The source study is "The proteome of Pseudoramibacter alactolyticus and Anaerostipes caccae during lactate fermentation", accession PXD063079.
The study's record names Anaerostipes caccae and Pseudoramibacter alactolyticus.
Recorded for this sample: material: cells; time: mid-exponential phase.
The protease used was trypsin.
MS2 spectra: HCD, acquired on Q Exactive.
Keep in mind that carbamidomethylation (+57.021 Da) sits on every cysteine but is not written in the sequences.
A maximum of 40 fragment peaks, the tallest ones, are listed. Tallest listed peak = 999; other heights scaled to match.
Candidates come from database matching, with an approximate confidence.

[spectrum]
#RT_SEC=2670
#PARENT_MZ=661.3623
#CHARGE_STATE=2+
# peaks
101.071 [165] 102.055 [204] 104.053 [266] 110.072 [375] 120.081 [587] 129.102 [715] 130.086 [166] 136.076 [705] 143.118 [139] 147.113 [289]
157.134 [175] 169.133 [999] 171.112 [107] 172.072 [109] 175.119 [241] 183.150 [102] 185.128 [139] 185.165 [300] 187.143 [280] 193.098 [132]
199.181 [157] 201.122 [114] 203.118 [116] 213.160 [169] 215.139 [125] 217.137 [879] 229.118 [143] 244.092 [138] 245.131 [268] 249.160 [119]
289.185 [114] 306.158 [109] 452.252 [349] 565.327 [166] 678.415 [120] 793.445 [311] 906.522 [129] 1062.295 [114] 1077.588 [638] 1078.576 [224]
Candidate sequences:
1. LMGNLDLIYAAK | near certain, 99%
Precursor error: -0.8 ppm | Matched intensity: 51% | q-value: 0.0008 | Organism: Pseudoramibacter alactolyticus | Neutral mass: 1320.710 Da
Interpreted peaks: 147.113 y1, 289.185 y3, 452.252 y4, 565.327 y5, 678.415 y6, 793.445 y7, 906.522 y8, 1077.588 y10, 245.131 b2, 129.102 y1-H2O, 130.086 y1-NH3, 201.122 y2-NH3, 217.137 a2, 172.072 GN internal, 229.118 LD internal, 104.053 immonium M, 136.076 immonium Y